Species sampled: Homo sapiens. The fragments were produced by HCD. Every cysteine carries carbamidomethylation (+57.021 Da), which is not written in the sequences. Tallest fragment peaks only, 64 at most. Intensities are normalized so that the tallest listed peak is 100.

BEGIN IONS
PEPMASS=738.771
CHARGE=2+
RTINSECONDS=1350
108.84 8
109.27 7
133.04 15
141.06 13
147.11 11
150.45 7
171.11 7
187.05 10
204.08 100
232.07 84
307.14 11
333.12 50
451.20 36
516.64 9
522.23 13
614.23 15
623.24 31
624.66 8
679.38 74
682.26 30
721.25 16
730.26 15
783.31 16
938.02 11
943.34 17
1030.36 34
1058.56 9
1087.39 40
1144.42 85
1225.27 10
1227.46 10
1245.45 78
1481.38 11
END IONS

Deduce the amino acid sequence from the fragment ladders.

Precursor record: m/z 738.771 | charge 2+ | neutral mass 1475.527 Da.

From the C-terminus, the y series, with water plus one proton (19.018) as its origin:
y1 147.11: +128.09 = K
y2 307.14: +160.03 = C(+57.02)
y4 451.20: +144.06 = perhaps G + S (order unknown)
y5 522.23: +71.03 = A
y6 682.26: +160.03 = C(+57.02)
y7 783.31: +101.05 = T
y8 943.34: +160.03 = C(+57.02)
y9 1030.36: +87.02 = S
y10 1087.39: +57.03 = G
y11 1144.42: +57.03 = G
y12 1245.45: +101.03 = T
Difference between MH+ and the last y ion: 231.08 = perhaps A + C(+57.02) (order unknown)

b ladder, starting at 1.007 for a proton, read from the N-terminus:
b2 232.07: +231.06 = perhaps A + C(+57.02) (order unknown)
b3 333.12: +101.05 = T

What the steps support is (231.06 Da)TGGSCTCA(144.06 Da)CK; they leave the rest open.

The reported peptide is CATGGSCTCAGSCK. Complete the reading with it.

C(cam)A weighs 231.068, for the gap of 231.06.
GS weighs 144.053, for the gap of 144.06.
The whole peptide comes to 1475.526 Da, against 1475.527 measured.

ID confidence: confident, 99%
Peak annotations: y1 +K = 147.11, y2 +C = 307.14, y4 +GS = 451.20, y5 +A = 522.23, y6 +C = 682.26, y7 +T = 783.31, y8 +C = 943.34, y9 +S = 1030.36, y10 +G = 1087.39, y11 +G = 1144.42, y12 +T = 1245.45, y12++ = 623.24, b2 +CA = 232.07, b3 +T = 333.12, y12-H2O = 1227.46, y12-H2O++ = 614.23, a1 = 133.04, a2 = 204.08, precursor-NH3++ = 730.26